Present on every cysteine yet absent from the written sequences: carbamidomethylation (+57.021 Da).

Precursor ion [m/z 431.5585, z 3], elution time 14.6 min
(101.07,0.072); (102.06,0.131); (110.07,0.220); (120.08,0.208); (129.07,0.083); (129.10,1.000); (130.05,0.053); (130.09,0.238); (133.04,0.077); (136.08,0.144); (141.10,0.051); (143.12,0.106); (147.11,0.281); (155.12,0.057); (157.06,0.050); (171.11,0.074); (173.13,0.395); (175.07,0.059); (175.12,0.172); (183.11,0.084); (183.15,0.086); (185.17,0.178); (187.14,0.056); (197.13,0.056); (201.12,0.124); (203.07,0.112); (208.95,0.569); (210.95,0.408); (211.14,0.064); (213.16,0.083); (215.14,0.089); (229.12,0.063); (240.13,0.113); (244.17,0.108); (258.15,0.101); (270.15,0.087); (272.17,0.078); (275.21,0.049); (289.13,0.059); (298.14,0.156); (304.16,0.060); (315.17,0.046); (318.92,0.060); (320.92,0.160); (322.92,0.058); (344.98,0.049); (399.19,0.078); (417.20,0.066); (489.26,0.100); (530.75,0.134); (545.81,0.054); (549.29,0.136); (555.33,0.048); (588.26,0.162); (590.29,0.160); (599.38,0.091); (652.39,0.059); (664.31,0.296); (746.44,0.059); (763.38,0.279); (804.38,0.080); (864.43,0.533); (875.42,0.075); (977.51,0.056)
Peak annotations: y1 = 147.11; y2 = 275.21; y4 = 549.29; y5 = 664.31; y6 = 763.38; y7 = 864.43; y8 = 977.51; y8^2 = 489.26; y10^2 = 590.29; b2 = 229.12; y1-H2O = 129.10; y1-NH3 = 130.09; b3-H2O = 298.14; a2 = 201.12; internal-N[Deamidated]SIT = 417.20; imm. C(cam) = 133.04
Call: IN[Deamidated]SITVDNCKK (confidence 0.99)
PTMs: deamidation on N2; Formula: C53H93N15O20S; Bond coverage: 9 of 10; Taxon: Homo sapiens; Neutral mass: 1291.654 Da

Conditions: The sample was taken from Homo sapiens. Protein digestion was performed with trypsin. The data were collected using HCD fragmentation.